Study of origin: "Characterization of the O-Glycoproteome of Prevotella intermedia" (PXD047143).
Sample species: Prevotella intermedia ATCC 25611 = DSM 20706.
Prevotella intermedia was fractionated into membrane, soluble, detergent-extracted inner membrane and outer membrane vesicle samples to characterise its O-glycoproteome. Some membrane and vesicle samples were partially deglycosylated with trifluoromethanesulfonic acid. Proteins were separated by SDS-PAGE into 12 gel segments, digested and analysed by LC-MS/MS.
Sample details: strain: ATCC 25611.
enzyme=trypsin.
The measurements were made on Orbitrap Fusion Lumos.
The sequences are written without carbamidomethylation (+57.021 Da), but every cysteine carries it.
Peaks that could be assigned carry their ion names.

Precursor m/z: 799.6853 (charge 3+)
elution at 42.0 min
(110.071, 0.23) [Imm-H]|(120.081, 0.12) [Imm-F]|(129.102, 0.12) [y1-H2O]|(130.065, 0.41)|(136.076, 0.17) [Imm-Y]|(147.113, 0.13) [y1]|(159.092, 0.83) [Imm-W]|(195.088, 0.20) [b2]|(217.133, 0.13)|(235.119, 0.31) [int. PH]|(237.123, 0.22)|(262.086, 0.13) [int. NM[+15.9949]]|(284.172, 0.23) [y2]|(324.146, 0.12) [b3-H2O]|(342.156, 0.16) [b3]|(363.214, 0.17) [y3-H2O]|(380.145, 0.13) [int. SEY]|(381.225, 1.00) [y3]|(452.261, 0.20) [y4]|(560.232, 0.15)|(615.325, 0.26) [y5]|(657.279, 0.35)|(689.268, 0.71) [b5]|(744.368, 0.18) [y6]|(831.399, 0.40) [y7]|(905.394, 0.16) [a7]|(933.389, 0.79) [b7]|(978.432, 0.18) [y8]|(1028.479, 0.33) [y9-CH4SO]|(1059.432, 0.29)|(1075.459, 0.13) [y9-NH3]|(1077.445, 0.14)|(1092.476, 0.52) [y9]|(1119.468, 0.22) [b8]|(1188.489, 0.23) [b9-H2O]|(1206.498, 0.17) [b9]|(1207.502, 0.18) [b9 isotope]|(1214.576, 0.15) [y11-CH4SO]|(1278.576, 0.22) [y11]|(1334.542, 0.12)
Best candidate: HGFW[+31.9898]EPFWSVNM[+15.9949]SEYAPHK (0.90)
Mods: dioxidation on W4 and oxidation on M12 | Precursor error: +0.8 ppm | Explained intensity: 83% | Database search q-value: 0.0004 | Precursor neutral mass: 2396.034 Da | Order not fixed by the main ion series: H1-G2, W4-E5, P6-F7